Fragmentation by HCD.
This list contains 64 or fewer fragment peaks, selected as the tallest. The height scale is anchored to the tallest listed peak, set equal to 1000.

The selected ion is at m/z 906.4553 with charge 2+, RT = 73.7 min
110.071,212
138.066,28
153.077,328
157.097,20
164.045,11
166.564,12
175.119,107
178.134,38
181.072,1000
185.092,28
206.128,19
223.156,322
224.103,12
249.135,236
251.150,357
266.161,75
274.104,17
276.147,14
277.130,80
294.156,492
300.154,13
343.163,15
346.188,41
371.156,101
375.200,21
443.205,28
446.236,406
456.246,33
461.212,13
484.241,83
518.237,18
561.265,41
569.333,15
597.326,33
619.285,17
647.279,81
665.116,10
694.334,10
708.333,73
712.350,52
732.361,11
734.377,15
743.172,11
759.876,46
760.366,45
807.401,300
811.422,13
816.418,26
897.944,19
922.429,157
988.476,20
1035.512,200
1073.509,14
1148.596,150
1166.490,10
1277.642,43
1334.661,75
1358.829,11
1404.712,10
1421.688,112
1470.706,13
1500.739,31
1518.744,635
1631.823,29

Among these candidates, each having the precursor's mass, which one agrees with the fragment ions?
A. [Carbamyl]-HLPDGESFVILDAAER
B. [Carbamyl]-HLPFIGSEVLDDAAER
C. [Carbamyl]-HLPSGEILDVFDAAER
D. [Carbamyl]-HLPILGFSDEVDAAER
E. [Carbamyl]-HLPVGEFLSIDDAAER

Option: C; peptide: [Carbamyl]-HLPSGEILDVFDAAER. Totals of matched b and y ions: 11 for A, 11 for B, 18 for C, 11 for D and 11 for E.

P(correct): 0.99
Fragment matches: 110.071 = H immonium, 153.077 = a1, 157.097 = int(PS-CO), 175.119 = y1, 181.072 = b1, 185.092 = int(PS), 266.161 = a2, 274.104 = int(SGE), 276.147 = b2-H2O, 294.156 = b2, 300.154 = int(GEI), 371.156 = int(PSGE), 375.200 = y3, 446.236 = y4, 484.241 = int(PSGEI), 561.265 = y5, 597.326 = int(PSGEIL), 708.333 = y6, 759.876 = y14 2+, 807.401 = y7, 816.418 = y15 2+, 897.944 = p-NH3 2+, 922.429 = y8, 1035.512 = y9, 1148.596 = y10, 1277.642 = y11, 1334.661 = y12, 1421.688 = y13, 1500.739 = y14-H2O, 1518.744 = y14, 1631.823 = y15